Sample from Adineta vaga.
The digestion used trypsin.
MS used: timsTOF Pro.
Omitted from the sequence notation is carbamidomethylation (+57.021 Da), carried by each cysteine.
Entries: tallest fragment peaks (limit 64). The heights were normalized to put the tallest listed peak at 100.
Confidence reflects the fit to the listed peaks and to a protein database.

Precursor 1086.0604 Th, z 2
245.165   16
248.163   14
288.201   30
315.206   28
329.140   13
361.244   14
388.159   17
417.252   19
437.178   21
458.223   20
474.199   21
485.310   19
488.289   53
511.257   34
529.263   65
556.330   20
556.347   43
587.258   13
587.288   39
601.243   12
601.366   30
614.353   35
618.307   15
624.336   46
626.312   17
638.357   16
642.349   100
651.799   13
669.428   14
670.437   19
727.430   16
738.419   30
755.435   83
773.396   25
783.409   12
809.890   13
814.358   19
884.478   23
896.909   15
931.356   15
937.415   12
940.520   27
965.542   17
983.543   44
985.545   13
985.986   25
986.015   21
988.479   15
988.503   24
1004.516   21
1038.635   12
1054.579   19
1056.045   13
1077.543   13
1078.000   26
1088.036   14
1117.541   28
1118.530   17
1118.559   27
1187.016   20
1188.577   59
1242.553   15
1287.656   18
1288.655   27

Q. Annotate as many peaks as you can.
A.
288.20 → y2
417.25 → y3
458.22 → b4
488.29 → y4
511.26 → b5-H2O
529.26 → b5
601.37 → y5
614.35 → a6
624.34 → b6-H2O
642.35 → b6
755.44 → b7
884.48 → b8
965.54 → b9-H2O
983.54 → b9
985.99 → y17++
988.50 → y8
1054.58 → b10
1077.54 → precursor-NH3++
1117.54 → y9
1188.58 → y10
1287.66 → y11
1288.66 → y11 iso1

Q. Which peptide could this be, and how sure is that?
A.
#1 TVEQALIEVAEEEELAEIR | secure, 99%

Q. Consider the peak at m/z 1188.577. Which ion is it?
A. The peak at m/z 1188.577 comes from y10, that is, the last 10 residues (AEEEELAEIR), charge 1+.

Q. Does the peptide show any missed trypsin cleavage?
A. No.

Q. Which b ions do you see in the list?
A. b4, b5, b6, b7, b8, b9 and b10.

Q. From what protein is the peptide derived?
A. Uncharacterized protein (XAT740_LOCUS37509, A0A815QH37, Adineta ricciae), residues 183 to 201; it is shared, with other genes numbering 8.